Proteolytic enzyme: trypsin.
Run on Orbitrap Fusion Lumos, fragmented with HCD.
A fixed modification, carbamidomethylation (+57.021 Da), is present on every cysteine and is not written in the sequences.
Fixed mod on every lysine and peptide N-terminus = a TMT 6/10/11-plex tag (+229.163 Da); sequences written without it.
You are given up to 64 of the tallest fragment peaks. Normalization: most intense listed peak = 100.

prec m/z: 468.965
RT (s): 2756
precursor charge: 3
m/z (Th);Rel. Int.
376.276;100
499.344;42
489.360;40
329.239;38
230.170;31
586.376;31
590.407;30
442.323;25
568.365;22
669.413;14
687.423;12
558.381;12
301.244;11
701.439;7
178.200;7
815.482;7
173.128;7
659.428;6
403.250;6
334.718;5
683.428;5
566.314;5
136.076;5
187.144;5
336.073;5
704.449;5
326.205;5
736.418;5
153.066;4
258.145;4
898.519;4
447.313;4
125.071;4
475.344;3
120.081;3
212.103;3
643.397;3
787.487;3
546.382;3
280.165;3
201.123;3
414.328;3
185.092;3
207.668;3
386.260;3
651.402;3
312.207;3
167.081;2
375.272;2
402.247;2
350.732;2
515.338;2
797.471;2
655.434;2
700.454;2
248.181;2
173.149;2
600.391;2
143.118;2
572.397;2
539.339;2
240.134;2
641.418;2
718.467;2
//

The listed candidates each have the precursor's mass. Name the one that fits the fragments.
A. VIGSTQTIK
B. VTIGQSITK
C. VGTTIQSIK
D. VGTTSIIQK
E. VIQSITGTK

A (VIGSTQTIK). Matched b and y ions by option: 10 for A, 6 for B, 6 for C, 3 for D and 3 for E.

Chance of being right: 99%
What each peak is: [(230.170, "whole tag"), (240.134, "internal-IGS-H2O"), (258.145, "internal-IGS"), (301.244, "a1"), (329.239, "b1"), (350.732, "y4-H2O^2"), (376.276, "y1"), (414.328, "a2"), (442.323, "b2"), (489.360, "y2"), (499.344, "b3"), (558.381, "a4"), (568.365, "b4-H2O"), (572.397, "y3-H2O"), (586.376, "b4"), (590.407, "y3"), (659.428, "a5"), (669.413, "b5-H2O"), (687.423, "b5"), (700.454, "y4-H2O"), (701.439, "y4-NH3"), (718.467, "y4"), (787.487, "a6"), (797.471, "b6-H2O"), (815.482, "b6"), (898.519, "b7-H2O")]